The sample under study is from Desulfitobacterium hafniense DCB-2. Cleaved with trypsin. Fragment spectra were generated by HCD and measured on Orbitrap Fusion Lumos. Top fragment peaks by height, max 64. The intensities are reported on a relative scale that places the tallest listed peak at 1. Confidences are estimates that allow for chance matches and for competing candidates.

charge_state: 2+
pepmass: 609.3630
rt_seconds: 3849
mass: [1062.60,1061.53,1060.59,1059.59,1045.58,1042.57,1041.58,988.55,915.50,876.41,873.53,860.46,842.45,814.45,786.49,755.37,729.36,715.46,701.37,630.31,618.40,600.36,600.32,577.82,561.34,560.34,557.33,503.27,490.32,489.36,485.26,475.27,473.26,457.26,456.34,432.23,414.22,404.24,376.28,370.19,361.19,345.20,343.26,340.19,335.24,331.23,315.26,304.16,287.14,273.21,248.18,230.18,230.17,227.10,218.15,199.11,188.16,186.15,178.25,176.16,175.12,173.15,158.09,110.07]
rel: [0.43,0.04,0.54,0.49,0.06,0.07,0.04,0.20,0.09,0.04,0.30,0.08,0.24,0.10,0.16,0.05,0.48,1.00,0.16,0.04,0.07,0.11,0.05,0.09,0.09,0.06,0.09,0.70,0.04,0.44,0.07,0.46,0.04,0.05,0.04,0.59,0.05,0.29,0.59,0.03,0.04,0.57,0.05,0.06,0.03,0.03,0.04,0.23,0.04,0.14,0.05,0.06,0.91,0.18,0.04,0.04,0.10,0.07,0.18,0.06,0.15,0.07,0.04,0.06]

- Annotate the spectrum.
  y1 = 376.28 | y2 = 489.36 | y3 = 618.40 | y4 = 715.46 | y5 = 786.49 | y6 = 873.53 | b1 = 345.20 | b2 = 432.23 | b3 = 503.27 | b4 = 600.32 | b5 = 729.36 | b6 = 842.45 | b2-H2O = 414.22 | b3-H2O = 485.26 | a2 = 404.24 | a3 = 475.27 | a5 = 701.37 | a6 = 814.45 | precursor-H2O 2+ = 600.36 | internal PE-CO = 199.11 | internal PE = 227.10 | internal PEI = 340.19 | cleaved tag = 230.17

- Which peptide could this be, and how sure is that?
  [TMT6plex]-DSAPEIK[TMT6plex]
Probability: 0.99